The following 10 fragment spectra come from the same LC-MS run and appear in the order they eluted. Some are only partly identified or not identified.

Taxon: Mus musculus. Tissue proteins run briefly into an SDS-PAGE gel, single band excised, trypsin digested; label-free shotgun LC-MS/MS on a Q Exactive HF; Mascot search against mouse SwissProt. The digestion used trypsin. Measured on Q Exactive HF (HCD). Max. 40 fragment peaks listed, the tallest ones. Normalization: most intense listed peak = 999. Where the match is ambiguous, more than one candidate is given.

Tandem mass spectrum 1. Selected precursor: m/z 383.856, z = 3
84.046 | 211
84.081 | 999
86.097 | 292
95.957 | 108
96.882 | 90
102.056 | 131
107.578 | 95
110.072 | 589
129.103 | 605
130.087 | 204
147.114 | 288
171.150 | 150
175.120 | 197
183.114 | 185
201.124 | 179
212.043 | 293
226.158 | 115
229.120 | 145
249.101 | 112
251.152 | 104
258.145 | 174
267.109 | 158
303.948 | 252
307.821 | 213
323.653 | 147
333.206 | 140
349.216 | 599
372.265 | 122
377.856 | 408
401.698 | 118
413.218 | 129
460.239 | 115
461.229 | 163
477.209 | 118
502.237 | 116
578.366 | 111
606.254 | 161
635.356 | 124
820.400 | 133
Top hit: unknown

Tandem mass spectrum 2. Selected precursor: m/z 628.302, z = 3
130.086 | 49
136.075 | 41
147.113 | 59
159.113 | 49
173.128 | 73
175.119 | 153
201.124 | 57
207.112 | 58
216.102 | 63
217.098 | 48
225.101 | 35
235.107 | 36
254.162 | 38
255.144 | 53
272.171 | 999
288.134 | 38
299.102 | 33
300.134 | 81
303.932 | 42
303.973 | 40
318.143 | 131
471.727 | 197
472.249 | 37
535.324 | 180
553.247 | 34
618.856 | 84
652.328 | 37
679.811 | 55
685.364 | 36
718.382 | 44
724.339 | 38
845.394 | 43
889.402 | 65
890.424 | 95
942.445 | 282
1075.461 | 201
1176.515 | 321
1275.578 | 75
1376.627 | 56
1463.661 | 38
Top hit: none found

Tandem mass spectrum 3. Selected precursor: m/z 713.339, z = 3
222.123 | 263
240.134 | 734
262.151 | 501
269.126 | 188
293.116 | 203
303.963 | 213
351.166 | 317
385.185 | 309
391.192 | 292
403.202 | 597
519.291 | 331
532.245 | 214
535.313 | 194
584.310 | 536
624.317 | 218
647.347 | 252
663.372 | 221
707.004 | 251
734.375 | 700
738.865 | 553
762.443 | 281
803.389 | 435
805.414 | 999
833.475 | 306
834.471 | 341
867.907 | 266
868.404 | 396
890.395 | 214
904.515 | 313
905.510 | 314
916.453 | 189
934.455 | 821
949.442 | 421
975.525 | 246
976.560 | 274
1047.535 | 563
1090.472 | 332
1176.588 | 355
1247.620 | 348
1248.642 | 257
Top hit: unidentified

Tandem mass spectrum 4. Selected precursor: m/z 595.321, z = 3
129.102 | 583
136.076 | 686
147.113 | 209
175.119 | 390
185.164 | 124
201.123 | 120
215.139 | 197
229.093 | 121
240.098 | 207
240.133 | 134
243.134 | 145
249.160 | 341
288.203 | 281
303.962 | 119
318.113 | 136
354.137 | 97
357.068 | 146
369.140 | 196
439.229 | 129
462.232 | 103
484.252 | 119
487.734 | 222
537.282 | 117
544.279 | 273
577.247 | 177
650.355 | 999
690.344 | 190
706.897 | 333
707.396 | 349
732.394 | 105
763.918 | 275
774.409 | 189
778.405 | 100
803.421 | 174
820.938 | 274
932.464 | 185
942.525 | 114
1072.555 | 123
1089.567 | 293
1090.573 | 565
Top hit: unknown

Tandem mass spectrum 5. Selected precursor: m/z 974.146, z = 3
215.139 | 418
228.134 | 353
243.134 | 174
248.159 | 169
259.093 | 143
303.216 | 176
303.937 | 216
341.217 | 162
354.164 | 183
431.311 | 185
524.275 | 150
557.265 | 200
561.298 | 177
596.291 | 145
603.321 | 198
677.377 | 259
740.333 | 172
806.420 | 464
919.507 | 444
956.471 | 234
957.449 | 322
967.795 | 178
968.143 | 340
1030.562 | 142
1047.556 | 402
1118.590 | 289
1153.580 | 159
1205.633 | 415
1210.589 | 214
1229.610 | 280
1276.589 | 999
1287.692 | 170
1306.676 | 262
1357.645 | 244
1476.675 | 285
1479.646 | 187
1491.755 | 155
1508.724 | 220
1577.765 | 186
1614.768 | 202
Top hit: unidentified

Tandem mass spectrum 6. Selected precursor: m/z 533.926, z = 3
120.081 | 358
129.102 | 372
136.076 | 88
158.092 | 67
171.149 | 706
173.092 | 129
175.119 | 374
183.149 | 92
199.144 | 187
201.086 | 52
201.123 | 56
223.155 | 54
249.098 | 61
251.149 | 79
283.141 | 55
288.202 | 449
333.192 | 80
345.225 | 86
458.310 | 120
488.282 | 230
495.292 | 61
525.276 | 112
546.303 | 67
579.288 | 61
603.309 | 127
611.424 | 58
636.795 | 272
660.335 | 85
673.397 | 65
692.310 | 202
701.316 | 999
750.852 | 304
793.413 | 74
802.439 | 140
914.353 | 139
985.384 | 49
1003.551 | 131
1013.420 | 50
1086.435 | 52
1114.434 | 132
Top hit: none found

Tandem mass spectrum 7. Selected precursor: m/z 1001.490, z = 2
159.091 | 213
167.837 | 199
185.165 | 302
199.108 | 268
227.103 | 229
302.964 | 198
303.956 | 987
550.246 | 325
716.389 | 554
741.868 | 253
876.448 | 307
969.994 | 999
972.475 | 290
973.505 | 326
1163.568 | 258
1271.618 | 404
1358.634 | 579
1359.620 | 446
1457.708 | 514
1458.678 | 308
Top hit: unidentified

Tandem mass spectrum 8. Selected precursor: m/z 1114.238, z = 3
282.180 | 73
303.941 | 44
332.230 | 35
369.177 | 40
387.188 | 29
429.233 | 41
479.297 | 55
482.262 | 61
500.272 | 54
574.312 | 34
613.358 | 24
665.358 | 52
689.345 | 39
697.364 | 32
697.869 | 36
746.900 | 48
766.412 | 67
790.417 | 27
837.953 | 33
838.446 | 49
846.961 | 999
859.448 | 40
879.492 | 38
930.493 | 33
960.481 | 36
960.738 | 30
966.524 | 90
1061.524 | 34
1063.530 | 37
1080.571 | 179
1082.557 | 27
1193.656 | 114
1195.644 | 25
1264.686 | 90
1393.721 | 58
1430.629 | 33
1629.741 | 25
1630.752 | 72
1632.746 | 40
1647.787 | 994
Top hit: none found

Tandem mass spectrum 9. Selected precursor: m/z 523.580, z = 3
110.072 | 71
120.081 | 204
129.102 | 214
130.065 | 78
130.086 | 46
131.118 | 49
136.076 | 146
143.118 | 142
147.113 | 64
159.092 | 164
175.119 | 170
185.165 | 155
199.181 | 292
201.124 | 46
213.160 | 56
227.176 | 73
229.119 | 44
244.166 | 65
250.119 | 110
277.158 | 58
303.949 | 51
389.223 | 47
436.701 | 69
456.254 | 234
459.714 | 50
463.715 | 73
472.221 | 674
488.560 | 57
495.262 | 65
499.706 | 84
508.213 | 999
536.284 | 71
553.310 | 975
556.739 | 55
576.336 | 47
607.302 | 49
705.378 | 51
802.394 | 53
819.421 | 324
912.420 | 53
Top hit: no reliable match

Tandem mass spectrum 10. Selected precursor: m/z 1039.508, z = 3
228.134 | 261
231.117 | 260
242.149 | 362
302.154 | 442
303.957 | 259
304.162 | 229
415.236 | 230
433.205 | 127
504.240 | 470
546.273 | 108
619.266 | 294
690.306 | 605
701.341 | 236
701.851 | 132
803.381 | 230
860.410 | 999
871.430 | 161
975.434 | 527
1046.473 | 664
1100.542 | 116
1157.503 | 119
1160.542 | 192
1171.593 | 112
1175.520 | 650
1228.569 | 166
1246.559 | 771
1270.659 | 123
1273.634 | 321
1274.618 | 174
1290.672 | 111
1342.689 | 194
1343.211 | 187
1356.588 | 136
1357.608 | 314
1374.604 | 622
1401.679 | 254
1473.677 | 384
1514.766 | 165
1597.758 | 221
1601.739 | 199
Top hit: not identified
Seems to contain ions of: MVALMQEKNDLQLQVQAEADGLADAEER (3+, m/z 1039.17): b2 231.117, b3 302.154, y2 304.162, b4 415.236, y3 433.205, y4 504.240, y5 619.266, y6 690.306, b7 803.381, y8 860.410, y9 975.434, y10 1046.473, b10 1160.542, y11 1175.520, y12 1246.559, b11 1273.634, b12 1401.679, y14 1473.677, b13 1514.766, y15 1601.739